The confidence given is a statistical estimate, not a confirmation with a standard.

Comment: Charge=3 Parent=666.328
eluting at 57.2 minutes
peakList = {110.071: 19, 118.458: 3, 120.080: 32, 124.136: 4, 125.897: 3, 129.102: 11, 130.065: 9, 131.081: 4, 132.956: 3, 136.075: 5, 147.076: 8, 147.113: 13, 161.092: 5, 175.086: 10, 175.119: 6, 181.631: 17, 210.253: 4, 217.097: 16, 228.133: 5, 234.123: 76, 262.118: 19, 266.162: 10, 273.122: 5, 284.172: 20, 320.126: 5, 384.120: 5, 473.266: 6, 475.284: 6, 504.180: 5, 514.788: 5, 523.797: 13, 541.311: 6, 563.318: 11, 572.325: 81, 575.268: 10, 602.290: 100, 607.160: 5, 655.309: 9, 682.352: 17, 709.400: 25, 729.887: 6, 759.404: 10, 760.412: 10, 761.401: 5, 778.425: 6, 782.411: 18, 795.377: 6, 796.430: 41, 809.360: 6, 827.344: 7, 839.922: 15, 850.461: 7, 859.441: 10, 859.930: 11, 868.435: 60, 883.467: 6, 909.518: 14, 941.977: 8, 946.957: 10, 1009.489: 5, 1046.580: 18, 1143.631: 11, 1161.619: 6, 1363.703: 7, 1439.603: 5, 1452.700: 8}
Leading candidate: NFGDSITTDHISPAGSIHK
Probability correct: 99%
Mods: none
Molecular formula: C86H133N25O30
Theoretical neutral mass: 1995.9650 Da
Bond coverage: 13 of 18
Protein match: Aconitate hydratase 1 (ACO1, Q42560)
Protein positions: 674-692
Species: Arabidopsis thaliana
Precursor neutral mass: 1995.962 Da
Cleavage: one end was not made by the enzyme
Identified fragments: {"147.113": "y1", "284.172": "y2", "541.311": "y5", "709.400": "y7", "796.430": "y8", "909.518": "y9", "1046.580": "y10", "523.797": "y10 2+", "1161.619": "y11", "1363.703": "y13", "682.352": "y13 2+", "782.411": "y15 2+", "839.922": "y16 2+", "868.435": "y17 2+", "941.977": "y18 2+", "262.118": "b2", "129.102": "y1-H2O", "266.162": "y2-H2O", "778.425": "y8-H2O", "514.788": "y10-H2O 2+", "729.887": "y14-H2O 2+", "859.441": "y17-H2O 2+", "859.930": "y17-NH3 2+", "504.180": "b5-NH3", "234.123": "a2", "320.126": "int(FGD)", "110.071": "imm H", "120.080": "imm F"}

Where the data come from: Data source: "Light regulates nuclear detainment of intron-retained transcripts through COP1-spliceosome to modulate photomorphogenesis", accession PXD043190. Source organism: Arabidopsis thaliana. Sample details: genotype: DCS2 overexpression (YFP tag); treatment: immunoprecipitation bait DCS2 (YFP tag). The digesting enzyme was trypsin. MS2 spectra: HCD, acquired on Orbitrap Fusion.